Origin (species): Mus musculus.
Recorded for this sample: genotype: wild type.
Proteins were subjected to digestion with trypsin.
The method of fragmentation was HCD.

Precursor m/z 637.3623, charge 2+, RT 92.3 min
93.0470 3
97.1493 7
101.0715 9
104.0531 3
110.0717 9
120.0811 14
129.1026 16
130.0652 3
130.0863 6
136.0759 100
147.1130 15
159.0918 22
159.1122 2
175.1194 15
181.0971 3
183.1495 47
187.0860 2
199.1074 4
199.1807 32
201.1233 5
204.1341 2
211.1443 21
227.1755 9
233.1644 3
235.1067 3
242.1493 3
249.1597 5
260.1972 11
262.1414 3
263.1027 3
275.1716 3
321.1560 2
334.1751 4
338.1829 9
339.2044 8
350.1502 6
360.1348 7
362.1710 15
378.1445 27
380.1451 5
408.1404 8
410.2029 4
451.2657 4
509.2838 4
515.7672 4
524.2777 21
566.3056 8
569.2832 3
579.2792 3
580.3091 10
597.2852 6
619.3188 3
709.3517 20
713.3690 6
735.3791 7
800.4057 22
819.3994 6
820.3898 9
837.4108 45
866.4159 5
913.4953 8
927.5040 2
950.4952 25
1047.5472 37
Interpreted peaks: y1+ (175.12) | y2+ (338.18) | y3+ (451.27) | y4+ (580.31) | y5+ (709.35) | y6+ (837.41) | y7+ (950.50) | y8+ (1047.55) | y8++ (524.28) | b2+ (227.18) | y2-NH3+ (321.16) | y6-H2O+ (819.40) | y6-NH3+ (820.39) | y6-H2O++ (410.20) | y8-NH3++ (515.77) | a2+ (199.18) | LP-CO internal (183.15) | LP internal (211.14) | LQ internal (242.15) | PLQ internal (339.20) | PLQEE internal (597.29) | Q immonium (101.07) | Y immonium (136.08)
Interpretation: LLPLQEEIYR
Confidence: almost certain
Molecular formula: C59H96N14O17; Calculated monoisotopic mass: 1272.7078 Da; Explained intensity: 60%; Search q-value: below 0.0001; Protein: DNA excision repair protein ERCC-6-like (Ercc6l, Q8BHK9); Taxon: Mus musculus